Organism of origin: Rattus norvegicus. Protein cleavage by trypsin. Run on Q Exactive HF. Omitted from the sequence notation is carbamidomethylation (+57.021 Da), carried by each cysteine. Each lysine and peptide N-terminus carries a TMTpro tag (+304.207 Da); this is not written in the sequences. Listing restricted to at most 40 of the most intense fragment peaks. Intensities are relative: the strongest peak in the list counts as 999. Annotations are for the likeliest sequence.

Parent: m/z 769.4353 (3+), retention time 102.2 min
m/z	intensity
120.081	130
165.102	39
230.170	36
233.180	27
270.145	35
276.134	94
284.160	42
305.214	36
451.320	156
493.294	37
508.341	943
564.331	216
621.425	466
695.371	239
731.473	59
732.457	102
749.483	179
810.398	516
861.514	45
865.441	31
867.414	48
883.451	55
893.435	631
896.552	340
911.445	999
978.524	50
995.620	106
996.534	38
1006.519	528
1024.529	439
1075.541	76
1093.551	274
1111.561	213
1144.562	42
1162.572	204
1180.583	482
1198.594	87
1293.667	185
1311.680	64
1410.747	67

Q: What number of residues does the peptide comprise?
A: Its length is 16 residues.

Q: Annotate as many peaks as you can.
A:
451.320	y1
508.341	y2
621.425	y3
749.483	y4
896.552	y5
995.620	y6
493.294	b2
564.331	b3
695.371	b4
810.398	b5
911.445	b6
1024.529	b7
1111.561	b8
1198.594	b9
1311.680	b10
1410.747	b11
731.473	y4-H2O
732.457	y4-NH3
893.435	b6-H2O
1006.519	b7-H2O
1093.551	b8-H2O
1180.583	b9-H2O
1293.667	b10-H2O
883.451	a6
996.534	a7
276.134	internal FQ
120.081	imm. F
305.214	cleaved tag

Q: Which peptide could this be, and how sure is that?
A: STAMDTLSSLVFQLGK [very strong]

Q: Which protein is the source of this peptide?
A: Serine/threonine-protein kinase mTOR (Mtor, P42346), residues 1171 to 1186.

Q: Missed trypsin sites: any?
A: None present.